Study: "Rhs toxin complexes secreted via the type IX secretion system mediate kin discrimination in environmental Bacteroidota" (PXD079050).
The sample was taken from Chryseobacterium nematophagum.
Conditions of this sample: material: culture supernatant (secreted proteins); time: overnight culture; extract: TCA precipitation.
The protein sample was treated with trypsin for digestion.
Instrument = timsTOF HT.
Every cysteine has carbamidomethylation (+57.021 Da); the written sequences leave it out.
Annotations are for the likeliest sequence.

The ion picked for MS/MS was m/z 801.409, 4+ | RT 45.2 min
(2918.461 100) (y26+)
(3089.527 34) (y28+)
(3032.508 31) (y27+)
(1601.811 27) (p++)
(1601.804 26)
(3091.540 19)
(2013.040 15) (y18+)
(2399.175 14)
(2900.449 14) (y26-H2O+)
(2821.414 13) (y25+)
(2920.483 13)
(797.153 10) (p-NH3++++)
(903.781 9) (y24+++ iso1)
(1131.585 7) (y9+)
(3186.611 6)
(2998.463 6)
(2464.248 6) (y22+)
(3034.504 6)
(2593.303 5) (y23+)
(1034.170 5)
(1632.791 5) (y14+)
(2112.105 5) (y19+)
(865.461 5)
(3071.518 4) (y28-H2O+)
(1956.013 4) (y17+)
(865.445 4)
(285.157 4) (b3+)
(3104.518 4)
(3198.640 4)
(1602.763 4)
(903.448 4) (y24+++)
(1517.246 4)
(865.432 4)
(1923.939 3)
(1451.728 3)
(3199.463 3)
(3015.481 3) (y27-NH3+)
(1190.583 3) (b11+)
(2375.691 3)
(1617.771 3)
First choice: IGNPLDETNHVGPLIDTDAVHQYEEAVKK
Conf.: 90%
Mods: none
Formula: C140H220N38O48
Theoretical neutral mass: 3201.5942 Da
Share of listed intensity explained: 68%
Bond coverage: 12 of 28